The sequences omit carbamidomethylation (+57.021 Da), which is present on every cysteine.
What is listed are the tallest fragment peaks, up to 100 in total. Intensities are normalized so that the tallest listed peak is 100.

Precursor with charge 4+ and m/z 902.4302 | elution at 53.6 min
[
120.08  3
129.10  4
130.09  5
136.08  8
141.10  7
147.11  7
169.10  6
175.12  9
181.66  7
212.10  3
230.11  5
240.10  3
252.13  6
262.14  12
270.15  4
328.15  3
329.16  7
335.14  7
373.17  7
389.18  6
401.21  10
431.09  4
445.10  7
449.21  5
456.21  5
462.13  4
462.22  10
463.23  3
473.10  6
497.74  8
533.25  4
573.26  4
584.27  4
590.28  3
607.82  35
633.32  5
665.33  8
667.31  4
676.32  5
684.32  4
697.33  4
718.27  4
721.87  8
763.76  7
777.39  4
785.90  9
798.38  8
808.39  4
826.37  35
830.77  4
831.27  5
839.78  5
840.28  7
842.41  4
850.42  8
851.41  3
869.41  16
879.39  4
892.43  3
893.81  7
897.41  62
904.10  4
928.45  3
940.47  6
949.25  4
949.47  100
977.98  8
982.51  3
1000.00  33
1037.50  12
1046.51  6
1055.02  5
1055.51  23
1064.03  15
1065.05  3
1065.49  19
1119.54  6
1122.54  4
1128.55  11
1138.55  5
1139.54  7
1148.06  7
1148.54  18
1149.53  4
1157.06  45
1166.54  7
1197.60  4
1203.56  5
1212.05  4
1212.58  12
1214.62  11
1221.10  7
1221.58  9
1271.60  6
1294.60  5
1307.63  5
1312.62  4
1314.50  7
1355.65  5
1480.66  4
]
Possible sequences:
- GDRPPSSEAPATQGEQTPTEQIDSQSQQVRPER | 0.99
Modified residues: none; Calculated monoisotopic mass: 3605.6942 Da; Bonds covered: 20 of 32; Source protein: Transcription termination factor Rho (rho, P9WHF3); Precursor neutral mass: 3605.692 Da
Annotated peaks: y1 (175.12), y3 (401.21), y10 (1214.62), y10²⁺ (607.82), y11²⁺ (665.33), y12²⁺ (721.87), y13²⁺ (785.90), y14²⁺ (850.42), y16²⁺ (949.47), y16³⁺ (633.32), y17²⁺ (1000.00), y18²⁺ (1064.03), y19²⁺ (1128.55), y20²⁺ (1157.06), y21²⁺ (1221.10), y22²⁺ (1271.60), y24²⁺ (1355.65), y24³⁺ (904.10), b3 (329.16), b5²⁺ (262.14), b7 (697.33), b8 (826.37), b9 (897.41), b9²⁺ (449.21), b10²⁺ (497.74), b11 (1065.49), b11²⁺ (533.25), b12 (1166.54), b13 (1294.60), b14²⁺ (676.32), b15 (1480.66), b22²⁺ (1139.54), y8-NH3 (982.51), y10-NH3 (1197.60), y11-NH3 (1312.62), y13-NH3²⁺ (777.39), y15-NH3²⁺ (892.43), y16-H2O²⁺ (940.47), y18-H2O²⁺ (1055.02), y18-NH3²⁺ (1055.51), y19-H2O²⁺ (1119.54), y20-H2O²⁺ (1148.06), y21-NH3²⁺ (1212.58), b9-H2O (879.39), b12-H2O (1148.54), b12-NH3 (1149.53), b14-H2O²⁺ (667.31), a8 (798.38), a9 (869.41), a11 (1037.50), a12 (1138.55), internal AP-CO (141.10), internal AP (169.10), internal TQ-H2O (212.10), internal TQ (230.11), internal PAT-H2O (252.13), internal PAT (270.15), internal PTE (328.15), internal EQTP (456.21), internal PATQGE (584.27), internal PTEQID (684.32)

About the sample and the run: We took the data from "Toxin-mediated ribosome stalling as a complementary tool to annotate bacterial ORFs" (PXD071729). Taxonomy: Mycobacterium tuberculosis H37Rv. Protease for the digest: trypsin. The instrument in this experiment was Orbitrap Eclipse.